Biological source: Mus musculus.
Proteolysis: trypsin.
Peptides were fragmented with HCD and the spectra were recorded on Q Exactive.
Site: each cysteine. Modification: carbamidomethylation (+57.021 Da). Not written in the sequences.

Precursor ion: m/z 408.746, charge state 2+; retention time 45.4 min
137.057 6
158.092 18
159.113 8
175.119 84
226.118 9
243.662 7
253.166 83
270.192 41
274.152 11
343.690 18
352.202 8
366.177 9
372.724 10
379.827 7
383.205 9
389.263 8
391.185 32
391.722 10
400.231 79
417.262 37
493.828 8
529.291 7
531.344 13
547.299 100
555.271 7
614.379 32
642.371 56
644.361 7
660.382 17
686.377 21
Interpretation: LRFAGPR
Match probability: 90%
Molecular formula: C37H61N13O8
Calculated monoisotopic mass: 815.4766 Da
Matched intensity: 81%
Bond coverage: 4 of 6
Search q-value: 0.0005
Taxon: Mus musculus
Precursor neutral mass: 815.477 Da
Residues whose order the peaks leave open: A4-P6
Explained peaks:
158.09  y1-NH3+
175.12  y1+
226.12  internal AGP
253.17  b2-NH3+
270.19  b2+
274.15  y5++
343.69  y6-NH3++
352.20  y6++
383.21  y4-NH3+
389.26  a3+
400.23  y4+
417.26  b3+
547.30  y5+
614.38  a6+
642.37  b6+
686.38  y6-NH3+